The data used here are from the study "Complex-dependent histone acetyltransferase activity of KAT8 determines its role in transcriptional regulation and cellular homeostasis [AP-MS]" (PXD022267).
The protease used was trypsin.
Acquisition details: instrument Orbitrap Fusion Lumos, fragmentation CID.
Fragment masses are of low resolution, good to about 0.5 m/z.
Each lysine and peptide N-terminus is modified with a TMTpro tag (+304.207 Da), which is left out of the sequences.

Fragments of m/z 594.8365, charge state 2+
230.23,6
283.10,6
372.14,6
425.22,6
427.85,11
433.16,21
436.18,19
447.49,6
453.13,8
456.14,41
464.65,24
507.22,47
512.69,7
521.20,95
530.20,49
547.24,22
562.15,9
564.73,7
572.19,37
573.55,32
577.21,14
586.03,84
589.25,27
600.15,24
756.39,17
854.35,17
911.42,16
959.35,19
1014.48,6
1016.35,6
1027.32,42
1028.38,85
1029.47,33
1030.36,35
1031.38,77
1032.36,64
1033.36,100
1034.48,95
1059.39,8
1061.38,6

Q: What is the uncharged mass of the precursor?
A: By the relation M = (m/z − 1.00728) × 2, M is 1187.658 Da.

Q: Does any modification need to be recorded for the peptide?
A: No modifications to list.

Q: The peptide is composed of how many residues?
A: Length: 8 residues.

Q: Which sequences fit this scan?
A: QRPGQGLE
Estimated confidence: confident

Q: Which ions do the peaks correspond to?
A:
y6	600.15
y7	756.39
b1	433.16
b2	589.25
b4^2+	372.14
b5^2+	436.18
b6^2+	464.65
b7^2+	521.20
b2-NH3	572.19
b5-NH3	854.35
b6-NH3	911.42
p-H2O^2+	586.03

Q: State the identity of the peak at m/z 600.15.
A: The signal at m/z 600.15 corresponds to y6, namely the last 6 residues (PGQGLE), charge 1+.